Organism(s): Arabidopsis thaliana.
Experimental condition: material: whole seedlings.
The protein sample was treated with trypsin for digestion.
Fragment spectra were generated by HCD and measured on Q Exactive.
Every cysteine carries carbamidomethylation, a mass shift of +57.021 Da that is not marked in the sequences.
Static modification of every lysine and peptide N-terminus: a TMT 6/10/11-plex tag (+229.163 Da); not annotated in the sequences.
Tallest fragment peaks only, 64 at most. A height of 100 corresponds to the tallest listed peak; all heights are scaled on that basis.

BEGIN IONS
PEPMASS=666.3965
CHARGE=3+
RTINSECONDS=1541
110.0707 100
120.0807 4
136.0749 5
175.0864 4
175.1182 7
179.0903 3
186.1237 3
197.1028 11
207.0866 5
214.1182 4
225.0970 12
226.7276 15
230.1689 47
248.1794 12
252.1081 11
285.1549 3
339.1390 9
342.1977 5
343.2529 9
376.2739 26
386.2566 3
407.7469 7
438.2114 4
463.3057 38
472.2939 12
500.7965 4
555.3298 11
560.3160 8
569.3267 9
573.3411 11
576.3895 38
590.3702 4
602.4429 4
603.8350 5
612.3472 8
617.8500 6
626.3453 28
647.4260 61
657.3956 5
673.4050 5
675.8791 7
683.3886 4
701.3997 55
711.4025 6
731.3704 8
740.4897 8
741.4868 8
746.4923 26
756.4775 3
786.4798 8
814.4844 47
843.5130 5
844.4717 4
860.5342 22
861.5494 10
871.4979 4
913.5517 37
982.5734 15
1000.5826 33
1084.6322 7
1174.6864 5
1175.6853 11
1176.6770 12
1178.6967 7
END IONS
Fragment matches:
mz,ion
376.2739,y1
463.3057,y2
576.3895,y3
647.4260,y4
746.4923,y5
860.5342,y6
1084.6322,y8
343.2529,b1
472.2939,b2
573.3411,b3
701.3997,b4
814.4844,b5
913.5517,b6
1000.5826,b7
569.3267,b8²⁺
626.3453,b9²⁺
675.8791,b10²⁺
711.4025,b11²⁺
843.5130,y6-NH3
555.3298,b3-H2O
683.3886,b4-H2O
982.5734,b7-H2O
560.3160,b8-H2O²⁺
673.4050,a4
786.4798,a5
186.1237,int NV-CO
197.1028,int SH-CO
207.0866,int SH-H2O
214.1182,int NV
225.0970,int SH
252.1081,int HN
285.1549,int NVA
339.1390,int SHN
438.2114,int VSHN
110.0707,imm(H)
230.1689,cleaved tag
861.5494,y6 M+1
Peptide matches: {"IETQLVSHNVALSK": "99%"}
Modifications: only the fixed ones
Calculated mass: 1996.1723 Da
Precursor error: -2.3 ppm
Backbone bonds with an ion: 13 of 13